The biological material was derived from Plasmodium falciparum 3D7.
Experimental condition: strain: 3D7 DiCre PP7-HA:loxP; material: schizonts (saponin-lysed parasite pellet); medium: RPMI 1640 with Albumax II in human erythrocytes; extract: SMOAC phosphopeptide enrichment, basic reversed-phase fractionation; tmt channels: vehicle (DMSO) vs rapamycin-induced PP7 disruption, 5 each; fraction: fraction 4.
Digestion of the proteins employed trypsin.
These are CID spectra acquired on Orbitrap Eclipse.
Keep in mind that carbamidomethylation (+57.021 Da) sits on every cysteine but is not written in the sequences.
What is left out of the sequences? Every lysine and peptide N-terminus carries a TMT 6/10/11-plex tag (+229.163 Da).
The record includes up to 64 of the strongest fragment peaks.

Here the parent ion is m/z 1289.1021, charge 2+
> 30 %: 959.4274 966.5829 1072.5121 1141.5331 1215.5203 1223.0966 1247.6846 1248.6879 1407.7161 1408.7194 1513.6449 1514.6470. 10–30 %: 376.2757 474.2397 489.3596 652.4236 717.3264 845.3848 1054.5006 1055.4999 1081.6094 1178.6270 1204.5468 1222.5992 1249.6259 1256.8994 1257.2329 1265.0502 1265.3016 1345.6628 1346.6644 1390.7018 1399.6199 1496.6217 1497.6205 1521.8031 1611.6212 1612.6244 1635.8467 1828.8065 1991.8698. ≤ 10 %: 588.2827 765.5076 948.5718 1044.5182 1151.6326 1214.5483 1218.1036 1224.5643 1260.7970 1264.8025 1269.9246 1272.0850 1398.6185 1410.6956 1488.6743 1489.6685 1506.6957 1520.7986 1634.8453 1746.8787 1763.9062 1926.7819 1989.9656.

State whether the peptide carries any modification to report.
Yes, record phosphorylation on S10.

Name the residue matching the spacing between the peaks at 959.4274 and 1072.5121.
Gap 113.0847: leucine or isoleucine (L/I), residue mass 113.0841.

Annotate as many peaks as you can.
y(1) = 376.28, b(2) = 474.24, y(2) = 489.36, b(3) = 588.28, y(3) = 652.42, b(4) = 717.33, y(4) = 765.51, b(5) = 845.38, y(6)-H2O = 948.57, b(6) = 959.43, y(6) = 966.58, a(7) = 1044.52, b(7)-H2O = 1054.50, b(7)-H2O M+1 = 1055.50, b(7) = 1072.51, y(7) = 1081.61, b(8)-NH3 = 1215.52, y(9)-H3PO4 = 1247.68, y(9)-H3PO4 M+1 = 1248.69, y(9) = 1345.66, y(9) M+1 = 1346.66, b(10)-H3PO4 = 1398.62, b(10)-H3PO4 M+1 = 1399.62, y(10)-H3PO4 = 1407.72, y(10)-H3PO4 M+1 = 1408.72, y(10)-NH3 = 1488.67, y(10)-NH3 M+1 = 1489.67, b(11)-H3PO4 = 1513.64, b(11)-H3PO4 M+1 = 1514.65, y(11)-H3PO4 = 1520.80, b(11) = 1611.62, b(11) M+1 = 1612.62, y(12)-H3PO4 = 1634.85

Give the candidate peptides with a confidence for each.
EDNEQNICPS(ph)DSNIYLK
Match probability: 99%

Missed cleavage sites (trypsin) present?
None were missed.

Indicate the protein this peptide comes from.
BSD-domain protein, putative (PF3D7_0914900, Q8I303), residues 513 to 529.

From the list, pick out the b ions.
b2, b3, b4, b5, b6, b7 and b11.